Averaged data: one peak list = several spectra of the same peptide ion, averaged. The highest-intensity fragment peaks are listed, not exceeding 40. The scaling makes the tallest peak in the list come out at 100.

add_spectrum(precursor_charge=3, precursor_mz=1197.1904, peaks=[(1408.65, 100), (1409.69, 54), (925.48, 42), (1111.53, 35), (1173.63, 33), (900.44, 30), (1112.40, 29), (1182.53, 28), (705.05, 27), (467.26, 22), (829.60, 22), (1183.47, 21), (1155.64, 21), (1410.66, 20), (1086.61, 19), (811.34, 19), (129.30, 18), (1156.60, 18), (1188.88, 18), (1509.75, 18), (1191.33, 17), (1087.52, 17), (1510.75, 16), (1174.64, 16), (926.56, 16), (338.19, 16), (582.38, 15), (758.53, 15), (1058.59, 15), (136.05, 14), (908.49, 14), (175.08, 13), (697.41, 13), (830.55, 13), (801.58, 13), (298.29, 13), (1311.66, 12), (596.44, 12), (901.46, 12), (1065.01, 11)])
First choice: TAEGVYHAAWSPGGLGYSFQ[Deamidated]TPEAWNNDDEYR, probability 65% or TAEGVYHAAWSPGGLGYSFQTPEAWN[Deamidated]NDDEYR, probability 25% or TAEGVYHAAWSPGGLGYSFQTPEAWNN[Deamidated]DDEYR, probability 10%
Peak identities under the best match: y_1 at 175.08 | y_2 at 338.19 | y_3 at 467.26 | y_4 at 582.38 | y_5 at 697.41 | y_6 at 811.34 | y_7 at 925.48 | y_8 at 1111.53 | y_9 at 1182.53 | y_10 at 1311.66 | y_11 at 1408.65 | y_11 2+ at 705.05 | y_12 at 1509.75 | b_7 at 758.53 | b_8 at 829.60 | b_9 at 900.44 | b_10 at 1086.61 | b_11 at 1173.63 | y_7-NH3 at 908.49 | b_11-H2O at 1155.64 | a_10 at 1058.59 | p-H2O 3+ at 1191.33 | imm(Y) at 136.05 | b_8 iso1 at 830.55 | b_9 iso1 at 901.46 | y_7 iso1 at 926.56 | b_10 iso1 at 1087.52 | y_8 iso1 at 1112.40 | b_11-H2O iso1 at 1156.60 | b_11 iso1 at 1174.64 | y_9 iso1 at 1183.47 | y_11 iso1 at 1409.69 | y_12 iso1 at 1510.75

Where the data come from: The sample derives from Zea mays. Fragmentation type: HCD. The fragment scans are low resolution (about ±0.5 m/z).